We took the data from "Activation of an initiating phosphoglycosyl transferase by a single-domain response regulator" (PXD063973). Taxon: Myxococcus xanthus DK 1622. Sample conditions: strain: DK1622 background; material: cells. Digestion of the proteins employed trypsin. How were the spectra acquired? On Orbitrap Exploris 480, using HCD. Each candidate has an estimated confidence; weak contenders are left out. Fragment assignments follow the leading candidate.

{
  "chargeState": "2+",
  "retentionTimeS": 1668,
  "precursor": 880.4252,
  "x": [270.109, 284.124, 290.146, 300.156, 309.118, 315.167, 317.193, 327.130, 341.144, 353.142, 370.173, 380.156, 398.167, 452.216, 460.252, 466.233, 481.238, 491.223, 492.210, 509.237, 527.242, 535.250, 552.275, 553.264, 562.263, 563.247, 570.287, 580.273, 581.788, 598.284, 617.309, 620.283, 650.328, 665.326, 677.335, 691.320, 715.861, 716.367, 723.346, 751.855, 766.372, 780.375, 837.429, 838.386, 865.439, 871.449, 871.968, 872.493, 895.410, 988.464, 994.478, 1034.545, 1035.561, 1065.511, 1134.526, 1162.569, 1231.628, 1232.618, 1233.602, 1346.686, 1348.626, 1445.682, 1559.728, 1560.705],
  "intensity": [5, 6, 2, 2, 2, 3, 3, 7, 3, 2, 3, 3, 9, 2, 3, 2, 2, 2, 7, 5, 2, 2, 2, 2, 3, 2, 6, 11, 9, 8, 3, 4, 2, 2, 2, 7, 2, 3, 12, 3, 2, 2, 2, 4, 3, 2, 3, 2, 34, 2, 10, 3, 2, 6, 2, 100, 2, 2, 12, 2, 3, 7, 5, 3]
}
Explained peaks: 290.146 (y2 +DR), 460.252 (y4 +GL), 620.283 (y5 +C(cam)), 691.320 (y6 +A), 838.386 (y7 +F), 895.410 (y8 +G), 994.478 (y9 +V), 1065.511 (y10 +A), 1162.569 (y11 +P), 581.788 (y11 2+), 1233.602 (y12 +A), 617.309 (y12 2+), 1348.626 (y13 +D), 1445.682 (y14 +P), 723.346 (y14 2+), 751.855 (y15 2+ +G), 1559.728 (y16 +G), 780.375 (y16 2+), 315.167 (b4), 527.242 (b6 +PD), 598.284 (b7 +A), 766.372 (b9 +PA), 865.439 (b10 +V), 509.237 (b6-H2O), 580.273 (b7-H2O), 677.335 (b8-H2O), 570.287 (a7), 270.109 (int(GPD)), 284.124 (int(PDA)), 327.130 (int(GGPD)), 341.144 (int(GPDA)), 452.216 (int(PDAPA))
Best hit: SLGGPDAPAVGFAC(cam)GLDR, 99%
Modifications: carbamidomethylation on C14
Molecular formula: C75H118N22O25S
Precursor error: -0.0 ppm
Intensity explained: 77%
Taxon: Myxococcus xanthus